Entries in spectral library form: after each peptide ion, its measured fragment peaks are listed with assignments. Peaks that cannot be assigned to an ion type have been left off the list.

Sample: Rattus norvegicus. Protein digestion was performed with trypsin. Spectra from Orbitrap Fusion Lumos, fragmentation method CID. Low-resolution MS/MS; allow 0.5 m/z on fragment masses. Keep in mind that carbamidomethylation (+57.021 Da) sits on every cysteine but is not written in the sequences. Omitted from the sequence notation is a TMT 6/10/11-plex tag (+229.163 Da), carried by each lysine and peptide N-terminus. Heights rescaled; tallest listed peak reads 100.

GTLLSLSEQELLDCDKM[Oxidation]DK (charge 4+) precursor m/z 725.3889
m=638.25 h=28 <y3>
m=644.49 h=85 <b10^2>
m=693.33 h=100 <y7^2>
m=701.14 h=71 <b5>
m=750.09 h=77 <y8^2>
m=757.59 h=42 <b12^2>
m=806.70 h=54 <y9^2>
m=901.24 h=77 <b7>
ID confidence: 99%

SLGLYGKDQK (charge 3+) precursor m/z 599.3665
m=289.21 h=2 <a1>
m=317.19 h=6 <b1>
m=376.25 h=10 <y1>
m=430.27 h=4 <b2>
m=486.33 h=6 <y2-H2O>
m=487.27 h=16 <b3>
m=488.17 h=3 <b3 iso1>
m=488.89 h=3 <y4^2>
m=504.35 h=37 <y2>
m=505.26 h=5 <y2 iso1>
m=517.43 h=11 <y5^2>
m=589.37 h=12 <b7^2>
m=593.53 h=21 <parent-H2O^3>
m=619.38 h=4 <y3>
m=646.95 h=98 <b8^2>
m=655.44 h=3 <y7^2>
m=683.98 h=20 <y8^2>
m=710.98 h=7 <b9^2>
m=740.33 h=12 <y9^2>
m=763.48 h=5 <b5>
m=820.44 h=100 <b6>
m=1033.65 h=2 <y5>
m=1479.97 h=2 <y9>
ID confidence: 99%

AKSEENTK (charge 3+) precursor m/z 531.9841
m=301.21 h=6 <b1>
m=376.22 h=12 <y1>
m=437.68 h=40 <b4^2>
m=477.29 h=12 <y2>
m=502.23 h=43 <b5^2>
m=526.07 h=100 <parent-H2O^3>
m=591.36 h=23 <y3>
m=609.83 h=17 <b7^2>
m=647.60 h=18 <y7^2>
m=936.46 h=7 <y6>
ID confidence: 99%

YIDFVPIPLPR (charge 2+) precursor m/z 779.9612
m=255.21 h=5 <y2-NH3>
m=365.25 h=7 <a1>
m=393.27 h=16 <b1>
m=465.28 h=6 <y4-NH3>
m=478.31 h=4 <a2>
m=482.28 h=18 <y4>
m=506.31 h=9 <b2>
m=621.26 h=99 <b3>
m=692.43 h=46 <y6>
m=768.39 h=26 <b4>
m=771.03 h=13 <parent-H2O^2>
m=791.52 h=11 <y7>
m=839.53 h=7 <a5>
m=867.50 h=50 <b5>
m=938.61 h=100 <y8>
m=939.54 h=14 <y8 iso1>
m=964.55 h=10 <b6>
m=1053.67 h=23 <y9>
m=1054.69 h=3 <y9 iso1>
m=1077.69 h=28 <b7>
m=1166.75 h=29 <y10>
m=1167.65 h=4 <y10 iso1>
m=1287.79 h=5 <b9>
ID confidence: 99%

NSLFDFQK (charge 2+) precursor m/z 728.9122
m=376.25 h=24 <y1>
m=431.25 h=15 <b2>
m=544.33 h=37 <b3>
m=651.41 h=92 <y3>
m=720.08 h=100 <parent-H2O^2>
m=766.47 h=17 <y4>
m=806.45 h=94 <b5>
m=913.58 h=44 <y5>
ID confidence: 95%

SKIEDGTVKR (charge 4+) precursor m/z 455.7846
m=175.20 h=3 <y1>
m=337.67 h=3 <b2^2>
m=386.37 h=8 <y5-H2O^2>
m=395.21 h=88 <y5^2>
m=516.44 h=100 <b5^2>
m=549.44 h=30 <b9^3>
m=586.39 h=2 <b7-H2O^2>
m=595.26 h=4 <b7^2>
ID confidence: 98%